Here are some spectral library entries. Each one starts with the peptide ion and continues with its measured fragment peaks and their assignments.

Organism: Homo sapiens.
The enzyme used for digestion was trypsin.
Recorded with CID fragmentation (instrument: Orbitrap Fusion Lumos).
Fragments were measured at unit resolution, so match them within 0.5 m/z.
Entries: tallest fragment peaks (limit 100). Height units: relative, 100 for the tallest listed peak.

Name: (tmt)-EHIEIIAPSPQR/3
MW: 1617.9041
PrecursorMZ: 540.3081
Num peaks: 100
230.02 1
248.30 2
285.71 2
292.62 5
298.32 1
328.24 3 y6²⁺
340.45 2
349.60 1
351.85 1
356.80 2
369.71 19 b4²⁺
370.60 1
376.20 3
377.14 3
380.04 1
381.14 2
384.23 3
385.09 2
393.20 3
400.20 2
408.61 2
410.14 2
412.18 1
426.14 41 b5²⁺
426.86 6
433.27 2
436.07 2
441.46 5 y8²⁺
451.46 1
453.14 1
465.78 2
468.91 13
473.60 3
475.45 2
476.49 4
482.86 55 b6²⁺
487.02 2
489.17 2
496.24 5 b2
503.27 2
504.37 3
506.91 2
508.23 29
509.00 3
512.26 3
515.57 3
517.15 7
517.85 1
518.46 100 b7²⁺
519.98 3
521.65 2
522.39 7
523.31 4
524.49 5
526.23 2
527.14 3
527.90 2
528.90 3
530.07 2
531.37 10
532.44 2
534.26 14 precursor-H2O³⁺
553.81 2
559.44 2
563.75 2
565.59 2
584.33 75 y5
585.35 9 y5 isotope
587.43 5
594.94 2
604.88 2
609.25 2
610.50 2 b9²⁺
635.86 4
637.73 3
653.92 2
655.33 23 y6
656.37 4 y6 isotope
659.36 2
696.71 3
709.85 2
722.76 2
724.76 1
731.05 6
731.99 4
733.17 1
734.29 2
738.48 4 b4
739.43 1 b4 isotope
755.38 2
768.44 13 y7
769.39 2 y7 isotope
778.18 2
851.50 4 b5
881.55 6 y8
891.77 1
922.52 1
925.46 2
964.69 2 b6
1035.53 2
Match probability: 99%

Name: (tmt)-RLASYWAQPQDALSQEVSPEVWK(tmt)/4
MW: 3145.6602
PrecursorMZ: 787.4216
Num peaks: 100
343.31 19
376.25 9 y1
412.30 7
430.28 26
444.30 13 y5²⁺
487.94 6
504.13 3
531.31 5
533.32 8
539.56 9 b7²⁺
543.38 6
561.27 61
562.36 19
576.58 4
603.31 16 b8²⁺
614.19 3
620.12 3
629.43 9 a4
630.23 9
631.26 4
637.21 5
642.38 4
658.38 12
661.28 8 y3
670.68 5
673.04 6
674.09 4
676.30 3
689.34 6
692.04 18
692.89 6
700.72 4
716.07 4
719.14 4
725.37 9
735.30 4
736.22 7
741.43 6
743.31 7
744.40 6
748.28 6
751.38 4
754.17 26
755.37 14
757.11 6
759.41 100
760.42 9
766.07 3 y11²⁺
767.19 4
768.54 11
769.54 21
771.68 10
772.72 10
773.81 4
776.40 7
777.11 4
808.72 8
809.60 5
819.86 3
823.40 5
824.73 4
825.43 6
829.47 4
830.85 4
833.38 6
841.07 4
859.03 6 y13²⁺
860.75 4
862.54 22
864.42 4
865.75 12 b13²⁺
876.54 5
878.62 7
881.22 3
885.61 4
887.55 11 y5
888.57 7 y5 isotope
891.57 4
898.22 8
914.87 5
923.82 5
924.52 17
925.93 5
927.77 9
944.57 18
945.48 7
948.70 6
956.47 3
969.68 5
970.61 5
972.72 6
974.55 10 y6
981.21 4
1037.78 12 b16²⁺
1055.33 3
1073.61 6 y7
1086.95 18 b17²⁺
1101.82 5
1130.81 37 b18²⁺
1293.33 9 b21²⁺
Match probability: 99%

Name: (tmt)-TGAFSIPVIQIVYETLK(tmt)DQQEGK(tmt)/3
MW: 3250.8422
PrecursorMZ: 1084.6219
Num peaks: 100
388.19 3 b2
433.27 9 y2
459.30 7 b3
562.32 4 y3
578.35 4 a4
606.34 9 b4
607.40 5 b4 isotope
675.39 10 b5-H2O
676.37 4 b5-H2O isotope
679.11 4 b11²⁺
690.33 5 y4
693.39 26 b5
694.36 11 b5 isotope
695.27 3
753.16 12 y9²⁺
778.45 10
779.38 5
788.44 13 b6-H2O
789.47 9
800.42 10 y5-H2O
801.42 16
802.42 6
806.45 40 b6
807.46 26 b6 isotope
808.45 9
817.60 5 y10²⁺
818.45 25 y5
819.46 10 y5 isotope
820.57 3
898.86 4
899.66 9
916.31 3
920.55 5
933.49 17 y6
934.52 9 y6 isotope
948.76 3 y12²⁺
1002.60 13 b8
1003.61 8 b8 isotope
1004.75 5
1005.65 4
1032.60 11
1033.62 10
1065.27 4
1069.32 7 y14²⁺
1070.28 9
1073.39 8
1106.07 3
1115.58 6 b9
1116.63 5
1125.99 4
1148.35 3
1160.79 22
1161.79 5
1169.04 4
1215.71 7
1218.37 66
1219.21 10
1224.35 100
1225.22 13
1226.21 4
1243.68 4 b10
1244.77 4
1280.86 12
1281.92 6
1282.73 4
1290.77 13 y7
1291.79 10 y7 isotope
1324.45 17
1325.31 5
1346.04 7
1346.77 13
1357.75 4
1389.68 3
1397.92 17
1398.79 3
1404.84 6
1411.05 25
1411.71 5
1433.65 3
1439.81 6
1447.98 3
1456.81 4
1462.15 9
1504.89 7 y9
1505.91 6 y9 isotope
1512.62 16
1513.77 4
1514.86 4
1539.76 8
1540.74 8
1548.15 17
1549.02 36
1550.08 31
1550.84 5
1628.91 4
1629.92 8
1634.95 3
1796.97 4 y11
1797.93 9
1897.05 3
Match probability: 99%

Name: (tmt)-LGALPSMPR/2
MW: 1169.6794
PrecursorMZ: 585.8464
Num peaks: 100
175.08 5 y1
212.10 4
230.11 34
255.11 28 y2-NH3
272.18 9 y2
315.18 15 a1
343.25 29 b1
344.22 4
376.27 15
386.25 4
400.35 17 b2
403.26 7 y3
443.25 12 a3
462.29 4
463.26 15
471.32 79 b3
472.24 7
489.50 6
490.29 9 y4
494.20 6
498.73 4
500.83 4
512.03 4
515.23 4
525.22 13
526.79 4
527.54 4
536.33 4
540.66 4
543.54 4
544.45 7
547.04 8
547.91 4
553.45 6
554.89 6
556.31 36
557.41 6
558.43 4
559.37 4
560.71 5
561.47 10
563.49 7
564.53 22
565.60 39
566.65 8
567.87 12
569.22 5 y5-H2O
570.06 67
571.00 10
571.98 9
573.98 8
575.01 4
576.84 52 precursor-H2O²⁺
577.95 6
578.94 4
579.87 11
596.31 5
597.28 6
600.48 6
602.50 4
607.36 7
616.74 6
628.40 5
638.43 7
645.85 4
656.53 5
681.36 5 b5
687.44 9
690.93 12
693.23 4
699.63 35
700.28 40 y6
704.08 5
705.18 4
708.51 5
727.91 10
728.87 4
742.65 4
750.51 15 b6-H2O
768.49 33 b6
771.46 14 y7
786.53 4
799.68 11
800.68 4
801.48 5
828.43 100 y8
829.55 9 y8 isotope
871.57 25 a7
881.48 15 b7-H2O
899.56 65 b7
941.56 34
970.56 5
995.57 5
996.59 6 b8
1012.57 33
1013.58 55
1014.55 29
1015.69 4
1016.56 47
1017.57 5
Match probability: 99%